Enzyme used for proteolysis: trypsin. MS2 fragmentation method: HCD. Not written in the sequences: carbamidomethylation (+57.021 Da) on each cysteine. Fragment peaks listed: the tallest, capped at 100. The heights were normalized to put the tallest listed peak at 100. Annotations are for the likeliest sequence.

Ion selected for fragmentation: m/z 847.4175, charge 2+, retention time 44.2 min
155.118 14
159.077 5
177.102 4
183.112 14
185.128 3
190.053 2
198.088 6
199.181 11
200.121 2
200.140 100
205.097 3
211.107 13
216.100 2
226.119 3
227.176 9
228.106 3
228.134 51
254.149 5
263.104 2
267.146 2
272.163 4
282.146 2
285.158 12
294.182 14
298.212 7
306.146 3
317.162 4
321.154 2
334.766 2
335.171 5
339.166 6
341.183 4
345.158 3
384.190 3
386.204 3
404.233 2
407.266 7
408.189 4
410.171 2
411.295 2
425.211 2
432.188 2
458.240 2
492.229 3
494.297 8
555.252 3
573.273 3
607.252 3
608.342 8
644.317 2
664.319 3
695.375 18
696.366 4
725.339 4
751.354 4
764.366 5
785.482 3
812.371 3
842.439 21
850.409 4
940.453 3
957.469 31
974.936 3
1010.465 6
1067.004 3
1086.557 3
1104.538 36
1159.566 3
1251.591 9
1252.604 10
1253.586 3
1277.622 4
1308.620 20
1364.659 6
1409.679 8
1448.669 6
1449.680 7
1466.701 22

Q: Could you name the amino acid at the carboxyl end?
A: K, that is, lysine.

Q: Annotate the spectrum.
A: {"y2": 294.182, "y3": 407.266, "y4": 494.297, "y5": 608.342, "y6": 695.375, "y7": 842.439, "y8": 957.469, "y9": 1104.538, "y11": 1308.620, "y12": 1409.679, "y13": 1466.701, "b2": 228.134, "b3": 285.158, "b4": 386.204, "y8-NH3": 940.453, "y13-NH3": 1449.680, "y13-NH3^2+": 725.339, "b2-NH3": 211.107, "b3-H2O": 267.146, "b5-H2O": 425.211, "b6-NH3": 573.273, "a2": 200.140, "int. GT": 159.077, "int. GF-CO": 177.102, "int. GTG-H2O": 198.088, "int. GF": 205.097, "int. GTG": 216.100, "int. LGT-H2O": 254.149, "int. FD": 263.104, "int. LGT": 272.163, "int. TGF": 306.146, "int. FFD": 410.171}

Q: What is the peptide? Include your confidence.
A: NLGTGFFDFSNSLFK (confidence 0.99)

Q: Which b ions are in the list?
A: b2, b3 and b4.

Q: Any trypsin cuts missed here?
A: Count: 0.

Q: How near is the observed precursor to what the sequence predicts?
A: Referenced to the computed m/z of 847.4147, the error is +3.3 ppm.

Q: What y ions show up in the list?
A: y2, y3, y4, y5, y6, y7, y8, y9, y11, y12 and y13.